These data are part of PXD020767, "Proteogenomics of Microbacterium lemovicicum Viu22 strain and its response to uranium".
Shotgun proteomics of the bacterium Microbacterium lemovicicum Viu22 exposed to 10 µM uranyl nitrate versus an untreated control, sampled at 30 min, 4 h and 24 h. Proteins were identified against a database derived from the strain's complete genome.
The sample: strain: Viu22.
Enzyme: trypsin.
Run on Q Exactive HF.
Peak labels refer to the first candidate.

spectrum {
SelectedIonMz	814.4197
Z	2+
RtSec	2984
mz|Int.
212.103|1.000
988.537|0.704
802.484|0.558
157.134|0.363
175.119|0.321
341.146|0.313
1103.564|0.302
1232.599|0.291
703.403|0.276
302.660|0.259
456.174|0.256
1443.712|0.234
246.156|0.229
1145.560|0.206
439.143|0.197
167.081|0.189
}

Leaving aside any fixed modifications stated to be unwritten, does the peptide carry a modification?
None.

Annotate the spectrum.
m/z 157.13: a2
m/z 175.12: y1
m/z 212.10: int(PN)
m/z 246.16: y2
m/z 341.15: int(PNE)
m/z 456.17: int(PNED)
m/z 703.40: y6
m/z 802.48: y7
m/z 988.54: y9
m/z 1103.56: y10
m/z 1232.60: y11
m/z 1443.71: y13

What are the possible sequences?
{"ALPNEDADVSKEIAR": "99%"}